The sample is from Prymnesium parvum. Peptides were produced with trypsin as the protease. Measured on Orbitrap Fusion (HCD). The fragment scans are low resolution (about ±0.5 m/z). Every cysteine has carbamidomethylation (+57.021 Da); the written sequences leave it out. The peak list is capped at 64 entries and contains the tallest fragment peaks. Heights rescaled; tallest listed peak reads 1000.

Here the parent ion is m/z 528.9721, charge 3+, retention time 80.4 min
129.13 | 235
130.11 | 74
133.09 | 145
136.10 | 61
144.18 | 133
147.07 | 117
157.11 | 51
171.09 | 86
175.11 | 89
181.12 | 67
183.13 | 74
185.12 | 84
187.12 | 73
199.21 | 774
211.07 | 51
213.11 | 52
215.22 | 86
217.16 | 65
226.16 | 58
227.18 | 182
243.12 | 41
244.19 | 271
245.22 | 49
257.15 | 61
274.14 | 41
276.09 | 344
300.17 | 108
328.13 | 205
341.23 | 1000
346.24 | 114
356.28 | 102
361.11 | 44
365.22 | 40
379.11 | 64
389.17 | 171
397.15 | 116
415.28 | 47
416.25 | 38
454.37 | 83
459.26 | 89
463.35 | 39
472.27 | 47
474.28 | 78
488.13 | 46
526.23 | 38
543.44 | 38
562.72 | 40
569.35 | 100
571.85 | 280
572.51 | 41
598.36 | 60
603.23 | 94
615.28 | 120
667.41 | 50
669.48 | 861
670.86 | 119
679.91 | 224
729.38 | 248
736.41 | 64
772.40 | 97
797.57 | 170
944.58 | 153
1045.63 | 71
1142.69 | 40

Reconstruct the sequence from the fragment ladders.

A neutral mass of 1583.894 Da follows from the precursor at m/z 528.9721 with charge 3+.

With water plus a proton (19.018) as the starting point, the y ladder from the C-terminus reads:
y1 175.11: +156.09 = R
y3 346.24: +171.13 = a gap, perhaps G + N
y 669.48: +323.24 = a gap, perhaps C(+57.02) + Y, or H + W
y 797.57: +128.09 = K/Q
y 944.58: +147.01 = F
y 1045.63: +101.05 = T
y 1142.69: +97.06 = P
MH+ exceeds the last y ion by 442.21, corresponding to residues not identified by this step

b ladder from the N-terminus, baseline proton = 1.007:
b2 227.18: +226.17 = a gap, perhaps E + P, or L/I + L/I
b3 356.28: +129.10 = E

Between the cleavages of b 356.28 and y 1142.69, by the precursor mass: 86.94 = S

Reading, N- to C-terminus: [gap 226.17]ESPTF(K/Q)[gap 323.24][gap 171.13]R (unresolved stretches are given as masses).

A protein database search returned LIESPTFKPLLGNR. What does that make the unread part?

Gap 226.17 -> LI (226.168)
Gap 323.24 -> PLL (323.221)
Gap 171.13 -> GN (171.064)
Its calculated mass is 1583.904 Da, and the precursor gives 1583.894.

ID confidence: confident
Fragment annotation: y1+ +R at 175.11 | y3+ +GN at 346.24 | y6+ +PLL at 669.48 | y7+ +K at 797.57 | y8+ +F at 944.58 | y9+ +T at 1045.63 | y10+ +P at 1142.69 | y10++ at 571.85 | y11++ +S at 615.28 | y12++ +E at 679.91 | y13++ +I at 736.41 | b2+ +LI at 227.18 | b3+ +E at 356.28 | y1-H2O+ at 157.11 | a2+ at 199.21 | a4+ at 415.28 | y3-H2O+ or a3+ at 328.13